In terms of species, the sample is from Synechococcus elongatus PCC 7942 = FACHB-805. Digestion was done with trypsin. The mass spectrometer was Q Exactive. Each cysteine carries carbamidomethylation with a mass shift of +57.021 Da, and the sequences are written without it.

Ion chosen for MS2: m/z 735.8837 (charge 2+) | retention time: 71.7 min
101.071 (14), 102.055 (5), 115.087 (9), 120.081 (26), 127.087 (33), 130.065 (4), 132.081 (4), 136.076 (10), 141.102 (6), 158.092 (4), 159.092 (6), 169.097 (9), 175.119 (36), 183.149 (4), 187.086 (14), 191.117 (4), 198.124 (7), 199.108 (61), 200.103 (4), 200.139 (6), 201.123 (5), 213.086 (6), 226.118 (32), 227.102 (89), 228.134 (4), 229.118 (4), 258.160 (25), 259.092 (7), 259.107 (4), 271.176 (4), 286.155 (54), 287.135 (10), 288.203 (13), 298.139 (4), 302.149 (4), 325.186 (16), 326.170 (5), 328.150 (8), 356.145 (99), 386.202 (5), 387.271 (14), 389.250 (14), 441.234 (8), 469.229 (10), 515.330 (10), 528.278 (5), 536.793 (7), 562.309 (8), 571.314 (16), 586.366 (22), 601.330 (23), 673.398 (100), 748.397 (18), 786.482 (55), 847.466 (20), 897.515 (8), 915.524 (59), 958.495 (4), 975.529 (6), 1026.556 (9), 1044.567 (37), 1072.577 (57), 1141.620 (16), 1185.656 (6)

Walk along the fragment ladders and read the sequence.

The precursor at m/z 735.8837 with charge 2+ has a neutral mass of 1469.753 Da.

y series, reading in from the C-terminus, initial value water plus a proton (19.018):
y1 175.119: +156.101 = R
y2 288.203: +113.084 = L/I
y3 387.271: +99.068 = V
y4 515.330: +128.059 = Q
y5 586.366: +71.036 = A
y6 673.398: +87.032 = S
y7 786.482: +113.084 = L/I
y8 915.524: +129.042 = E
y9 1044.567: +129.043 = E
y10 1141.620: +97.053 = P
Subtracting the last y ion from MH+: 329.14 = a stretch that the mass alone does not identify

Putting the steps together: (329.14 Da)PEELSAQVLR. This is not a full sequence. L stands for leucine or isoleucine, which have the same mass.

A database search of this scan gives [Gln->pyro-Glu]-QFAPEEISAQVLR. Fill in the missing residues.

329.14 = [Gln->pyro-Glu]-QFA (calculated 329.138)
The peptide's calculated mass is 1469.751 Da.

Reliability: confident
Matched peaks:
- 101.071: imm Q
- 102.055: imm E
- 120.081: imm F
- 158.092: y1-NH3
- 175.119: y1
- 259.107: b2
- 271.176: y2-NH3
- 287.135: SAQ internal
- 288.203: y2
- 298.139: APE internal
- 302.149: a3
- 356.145: PEE internal
- 386.202: SAQV internal
- 387.271: y3
- 469.229: PEEI internal
- 515.330: y4
- 562.309: y10-H2O²⁺
- 571.314: y10²⁺
- 586.366: y5
- 673.398: y6
- 786.482: y7
- 897.515: y8-H2O
- 915.524: y8
- 1026.556: y9-H2O
- 1044.567: y9
- 1141.620: y10